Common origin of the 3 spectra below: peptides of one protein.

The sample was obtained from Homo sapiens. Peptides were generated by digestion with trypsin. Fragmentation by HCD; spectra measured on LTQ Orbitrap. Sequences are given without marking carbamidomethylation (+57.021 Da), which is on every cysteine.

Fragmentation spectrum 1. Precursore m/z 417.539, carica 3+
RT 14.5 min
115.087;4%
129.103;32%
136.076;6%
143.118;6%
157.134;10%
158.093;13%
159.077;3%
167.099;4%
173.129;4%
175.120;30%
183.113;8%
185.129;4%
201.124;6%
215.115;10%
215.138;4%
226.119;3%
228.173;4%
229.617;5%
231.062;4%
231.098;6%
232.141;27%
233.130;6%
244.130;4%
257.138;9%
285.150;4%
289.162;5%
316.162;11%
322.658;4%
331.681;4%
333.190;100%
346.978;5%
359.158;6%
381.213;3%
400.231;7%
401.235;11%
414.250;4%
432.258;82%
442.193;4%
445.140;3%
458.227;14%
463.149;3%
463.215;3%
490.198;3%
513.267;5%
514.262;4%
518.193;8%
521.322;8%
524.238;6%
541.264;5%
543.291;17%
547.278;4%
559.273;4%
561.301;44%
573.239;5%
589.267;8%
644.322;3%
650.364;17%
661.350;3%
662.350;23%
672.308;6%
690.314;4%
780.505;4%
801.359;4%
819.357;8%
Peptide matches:
1. VKDDMTEVTGR [near certain]
Labelled peaks: 158.09 y1-NH3+, 159.08 internal-TG, 167.10 y3++, 173.13 internal-VT-CO, 175.12 y1+, 183.11 internal-VT-H2O, 201.12 internal-VT, 215.12 y2-NH3+, 228.17 b2+, 229.62 b4++, 231.06 internal-DD, 231.10 internal-TE, 232.14 y2+, 244.13 internal-KD, 316.16 y3-NH3+, 331.68 y6++, 333.19 y3+, 359.16 internal-KDD, 414.25 y4-H2O+, 432.26 y4+, 458.23 b4+, 463.15 internal-DDMT, 490.20 internal-KDDM, 543.29 y5-H2O+, 561.30 y5+, 589.27 b5+, 662.35 y6+, 672.31 b6-H2O+, 690.31 b6+, 819.36 b7+

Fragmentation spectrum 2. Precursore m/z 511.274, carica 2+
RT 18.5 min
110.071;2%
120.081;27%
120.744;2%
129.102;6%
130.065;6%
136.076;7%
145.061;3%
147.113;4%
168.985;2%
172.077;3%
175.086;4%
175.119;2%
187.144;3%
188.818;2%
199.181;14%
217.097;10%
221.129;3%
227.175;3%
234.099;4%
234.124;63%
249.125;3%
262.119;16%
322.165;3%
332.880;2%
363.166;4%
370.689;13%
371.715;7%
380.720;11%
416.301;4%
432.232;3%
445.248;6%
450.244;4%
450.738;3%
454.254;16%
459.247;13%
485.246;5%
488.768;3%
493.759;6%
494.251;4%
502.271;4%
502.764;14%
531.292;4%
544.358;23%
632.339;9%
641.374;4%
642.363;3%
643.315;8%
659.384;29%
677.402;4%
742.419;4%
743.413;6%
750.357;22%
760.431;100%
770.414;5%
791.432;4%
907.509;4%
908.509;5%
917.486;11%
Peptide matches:
1. NFTDQLRK [near certain]
Labelled peaks: 120.08 Imm-F, 129.10 y1-H2O+, 147.11 y1+, 221.13 internal-FT-CO, 234.12 a2+, 249.13 internal-FT, 262.12 b2+, 363.17 b3+, 371.72 y6-H2O++, 380.72 y6++, 416.30 y3+, 445.25 y7-H2O++, 454.25 y7++, 502.27 precursor-H2O++, 502.76 precursor-NH3++, 544.36 y4+, 641.37 y5-H2O+, 642.36 y5-NH3+, 659.38 y5+, 742.42 y6-H2O+, 743.41 y6-NH3+, 760.43 y6+, 907.51 y7+, 908.51 y7+ isotope

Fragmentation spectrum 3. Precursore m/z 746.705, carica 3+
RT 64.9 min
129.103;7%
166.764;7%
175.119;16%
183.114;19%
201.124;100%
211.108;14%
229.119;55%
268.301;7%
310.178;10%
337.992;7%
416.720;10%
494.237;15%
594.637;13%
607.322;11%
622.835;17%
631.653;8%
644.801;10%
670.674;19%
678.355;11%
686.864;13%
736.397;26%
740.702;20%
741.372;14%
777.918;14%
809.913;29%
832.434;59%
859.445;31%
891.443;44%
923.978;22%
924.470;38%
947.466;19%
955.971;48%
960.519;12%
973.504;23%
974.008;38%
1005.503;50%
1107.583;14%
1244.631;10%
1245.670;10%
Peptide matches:
1. EVVEYM(+15.99)VQHFKPQIFGDR [near certain]
Labelled peaks: 175.12 y1+, 201.12 a2+, 211.11 b2-H2O+, 229.12 b2+, 310.18 b3-H2O+, 416.72 y7++, 494.24 y4+, 607.32 y5+, 622.84 y10++, 670.67 y16+++, 678.36 y11-NH3++, 686.86 y11++, 736.40 y12++, 740.70 precursor-H2O+++, 777.92 y13-CH4SO++, 809.91 y13++, 832.43 y7+, 859.45 y14-CH4SO++, 891.44 y14++, 947.47 y15-NH3++, 955.97 y15++, 960.52 y8+, 973.50 y16-CH4SO++, 974.01 y16-CH4SO++ isotope, 1005.50 y16++, 1107.58 y9+

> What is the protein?
Protein argonaute-1 (AGO1, Q9UL18).

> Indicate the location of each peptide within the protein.
EVVEYMVQHFKPQIFGDR (71-88), VKDDMTEVTGR (399-409), NFTDQLRK (467-474).

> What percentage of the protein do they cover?
Coverage by residue: 37 of 857 (4%).